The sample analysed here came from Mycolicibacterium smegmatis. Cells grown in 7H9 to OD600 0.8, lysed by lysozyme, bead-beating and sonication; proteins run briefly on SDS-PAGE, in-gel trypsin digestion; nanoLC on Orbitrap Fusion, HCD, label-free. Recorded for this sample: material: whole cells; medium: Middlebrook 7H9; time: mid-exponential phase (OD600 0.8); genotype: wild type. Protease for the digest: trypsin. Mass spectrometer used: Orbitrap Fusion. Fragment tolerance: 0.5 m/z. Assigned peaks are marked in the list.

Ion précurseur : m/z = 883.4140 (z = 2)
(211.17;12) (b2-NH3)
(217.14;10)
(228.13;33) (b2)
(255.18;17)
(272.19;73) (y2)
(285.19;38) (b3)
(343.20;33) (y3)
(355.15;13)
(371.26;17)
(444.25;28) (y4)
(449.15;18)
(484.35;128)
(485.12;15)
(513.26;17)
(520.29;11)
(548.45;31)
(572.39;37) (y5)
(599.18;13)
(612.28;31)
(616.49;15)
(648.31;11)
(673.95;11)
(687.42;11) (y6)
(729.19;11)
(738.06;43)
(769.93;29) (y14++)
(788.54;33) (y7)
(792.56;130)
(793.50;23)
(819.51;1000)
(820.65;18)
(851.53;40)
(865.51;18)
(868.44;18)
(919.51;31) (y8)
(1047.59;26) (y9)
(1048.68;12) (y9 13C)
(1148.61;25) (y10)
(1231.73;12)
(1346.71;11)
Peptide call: VQGADM[Oxidation]TQMTDKTAPR
Posterior probability: 99%
Modifications: oxidation on M6
Elemental formula: C70H120N22O27S2
Calculated mass: 1764.8135 Da
Error: -0.0 ppm
Cleavages seen: 11 of 15
From protein: Broad-specificity linear acyl-CoA dehydrogenase FadE5 (fadE5, Q3L887)
Precursor neutral mass: 1764.813 Da